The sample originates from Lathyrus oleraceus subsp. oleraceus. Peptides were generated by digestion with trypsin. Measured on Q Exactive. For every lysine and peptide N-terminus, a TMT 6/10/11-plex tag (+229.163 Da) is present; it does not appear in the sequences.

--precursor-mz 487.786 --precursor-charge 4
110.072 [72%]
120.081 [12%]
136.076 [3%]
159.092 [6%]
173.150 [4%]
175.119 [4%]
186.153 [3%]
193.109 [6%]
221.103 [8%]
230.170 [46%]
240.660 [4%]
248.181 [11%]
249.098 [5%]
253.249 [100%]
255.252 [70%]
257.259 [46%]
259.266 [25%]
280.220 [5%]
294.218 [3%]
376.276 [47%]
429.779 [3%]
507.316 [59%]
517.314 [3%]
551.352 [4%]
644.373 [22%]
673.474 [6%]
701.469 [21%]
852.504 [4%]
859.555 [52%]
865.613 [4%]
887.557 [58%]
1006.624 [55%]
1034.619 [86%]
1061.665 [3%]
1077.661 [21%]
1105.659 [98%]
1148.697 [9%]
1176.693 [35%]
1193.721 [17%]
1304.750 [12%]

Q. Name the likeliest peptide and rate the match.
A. KNWFAAQHMK
Est. probability: 99%

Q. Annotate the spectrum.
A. 1105.659 b5, 1034.619 b4, 110.072 immonium H, 507.316 y2, 887.557 b3, 1006.624 a4, 859.555 a3, 376.276 y1, 230.170 intact tag, 1176.693 b6, 644.373 y3, 1077.661 a5, 701.469 b2, 120.081 immonium F, 1304.750 b7, 1148.697 a6, 673.474 a2, 159.092 immonium W, 294.218 b1^2